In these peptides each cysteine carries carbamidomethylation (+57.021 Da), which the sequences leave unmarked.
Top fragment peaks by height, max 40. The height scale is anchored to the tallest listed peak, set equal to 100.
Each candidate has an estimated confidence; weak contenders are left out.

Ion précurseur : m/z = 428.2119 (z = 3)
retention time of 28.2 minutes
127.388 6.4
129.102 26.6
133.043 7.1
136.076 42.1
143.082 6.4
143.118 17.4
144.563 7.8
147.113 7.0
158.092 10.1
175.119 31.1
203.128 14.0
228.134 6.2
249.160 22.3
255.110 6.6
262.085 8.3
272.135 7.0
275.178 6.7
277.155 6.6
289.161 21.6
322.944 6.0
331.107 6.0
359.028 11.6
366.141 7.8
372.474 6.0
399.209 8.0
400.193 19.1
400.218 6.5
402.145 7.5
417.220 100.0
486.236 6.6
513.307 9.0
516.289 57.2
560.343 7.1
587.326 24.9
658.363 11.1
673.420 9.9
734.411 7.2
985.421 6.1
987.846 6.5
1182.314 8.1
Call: YICTSAAVQNR - 0.99
Modifications: only the fixed ones; Elemental formula: C53H87N17O18S; Bonds covered: 7 of 10; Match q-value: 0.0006; Neutral mass: 1281.614 Da; Order not fixed by the main ion series: Y1-I2, C3-S5
Peak identities: Imm-C(cam) 133.043, Imm-Y 136.076, AA internal 143.082, y1-17 158.092, y1 175.119, VQ internal 228.134, a2 249.160, CT internal 262.085, y2-17 272.135, b2 277.155, y2 289.161, y3-18 399.209, y3-17 400.193, y3 417.220, y4 516.289, y5 587.326, y6 658.363

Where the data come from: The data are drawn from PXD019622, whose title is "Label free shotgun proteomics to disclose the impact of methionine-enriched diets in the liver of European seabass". The sample was taken from Dicentrarchus labrax. Sample conditions: material: liver; time: 85 days of feeding. Digestion of the proteins employed trypsin. The data come from Q Exactive.